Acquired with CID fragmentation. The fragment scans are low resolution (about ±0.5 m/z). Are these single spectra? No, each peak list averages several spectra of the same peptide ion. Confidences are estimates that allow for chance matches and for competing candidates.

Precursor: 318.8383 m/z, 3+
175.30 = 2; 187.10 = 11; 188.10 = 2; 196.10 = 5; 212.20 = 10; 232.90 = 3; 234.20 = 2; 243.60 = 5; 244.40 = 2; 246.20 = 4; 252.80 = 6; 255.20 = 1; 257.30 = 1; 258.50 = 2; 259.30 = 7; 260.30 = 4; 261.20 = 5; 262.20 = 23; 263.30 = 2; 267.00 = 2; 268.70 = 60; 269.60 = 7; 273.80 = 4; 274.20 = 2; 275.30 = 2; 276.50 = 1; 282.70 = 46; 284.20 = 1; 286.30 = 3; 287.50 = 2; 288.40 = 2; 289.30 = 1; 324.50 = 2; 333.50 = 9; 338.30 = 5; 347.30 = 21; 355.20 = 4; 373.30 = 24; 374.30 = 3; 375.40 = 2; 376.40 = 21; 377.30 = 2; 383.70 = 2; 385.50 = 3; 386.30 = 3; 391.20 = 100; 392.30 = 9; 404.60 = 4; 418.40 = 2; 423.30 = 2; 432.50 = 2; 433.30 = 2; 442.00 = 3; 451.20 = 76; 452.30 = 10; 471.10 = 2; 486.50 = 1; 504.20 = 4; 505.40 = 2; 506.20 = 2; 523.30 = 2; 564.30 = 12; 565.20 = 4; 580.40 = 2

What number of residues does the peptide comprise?
Number of residues: 8.

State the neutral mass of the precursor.
953.493 Da, where the mass equals 3 times (m/z − 1.00728).

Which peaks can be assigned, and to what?
y2: 262.20
b5++: 282.70
b6++: 347.30
y3: 391.20
y3 isotope: 392.30
b4: 451.20
b4 isotope: 452.30
y4: 504.20
b5: 564.30
b5 isotope: 565.20

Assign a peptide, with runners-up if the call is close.
AHEILESR - 99%

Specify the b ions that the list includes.
b4, b5 and b6.

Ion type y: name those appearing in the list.
y2, y3 and y4.

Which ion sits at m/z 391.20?
m/z 391.20 is due to y3, that is, the last 3 residues (ESR), charge 1+.

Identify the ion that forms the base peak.
The signal at m/z 391.20 corresponds to y3, namely the last 3 residues (ESR), charge 1+.